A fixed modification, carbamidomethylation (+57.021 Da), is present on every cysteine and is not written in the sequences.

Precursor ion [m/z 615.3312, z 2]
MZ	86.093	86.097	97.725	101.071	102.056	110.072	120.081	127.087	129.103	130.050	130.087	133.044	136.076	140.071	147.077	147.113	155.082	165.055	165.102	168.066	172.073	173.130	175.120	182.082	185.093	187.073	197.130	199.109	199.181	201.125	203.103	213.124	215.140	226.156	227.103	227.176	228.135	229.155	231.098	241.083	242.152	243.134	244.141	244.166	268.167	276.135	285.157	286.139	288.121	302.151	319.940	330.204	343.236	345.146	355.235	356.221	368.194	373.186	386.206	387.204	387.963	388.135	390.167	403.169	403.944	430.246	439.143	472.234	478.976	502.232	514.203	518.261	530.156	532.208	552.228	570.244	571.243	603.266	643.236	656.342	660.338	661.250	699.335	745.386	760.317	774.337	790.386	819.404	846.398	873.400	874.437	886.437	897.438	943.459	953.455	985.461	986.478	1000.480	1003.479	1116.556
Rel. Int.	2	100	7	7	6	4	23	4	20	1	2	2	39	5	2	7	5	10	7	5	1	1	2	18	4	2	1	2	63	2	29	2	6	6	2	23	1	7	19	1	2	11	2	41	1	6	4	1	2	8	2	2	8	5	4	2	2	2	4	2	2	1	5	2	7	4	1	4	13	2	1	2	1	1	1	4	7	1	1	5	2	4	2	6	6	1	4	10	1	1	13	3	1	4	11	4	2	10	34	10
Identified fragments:
147.113 → y1 +K
244.166 → y2 +P
343.236 → y3 +V
745.386 → y6 +ECI
874.437 → y7 +E
1003.479 → y8 +E
1116.556 → y9 +L
227.176 → b2 +IL
356.221 → b3 +E
774.337 → b6 +EEC
986.478 → b8 +IV
129.103 → y1-18
130.087 → y1-17
226.156 → y2-18
985.461 → y8-18
199.181 → a2
197.130 → int VP
215.140 → int LE-28
243.134 → int LE
388.135 → int EEE
403.169 → int ECI
502.232 → int ECIV
532.208 → int EECI
86.097 → L/I immonium
102.056 → E immonium
133.044 → C(cam) immonium
Best hit: ILEEECIVPK
Est. probability: 0.99
Modified residues: only the fixed ones | Chemical formula: C54H92N12O18S | Calculated monoisotopic mass: 1228.6373 Da | Precursor error: +8.5 ppm | Bonds covered: 8 of 9 | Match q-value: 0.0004 | Protein: Myosin motor domain-containing protein (NEMVEDRAFT_v1g4553, A7RUF9) | Protein positions: 8-17 | Precursor neutral mass: 1228.648 Da | Specificity: one end was not made by the enzyme | Residues the ladder does not order: E5-C6

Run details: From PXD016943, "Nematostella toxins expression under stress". This sample is of Nematostella vectensis origin. The enzyme used for digestion was trypsin. Instrument used: Q Exactive. Fragmentation used: HCD.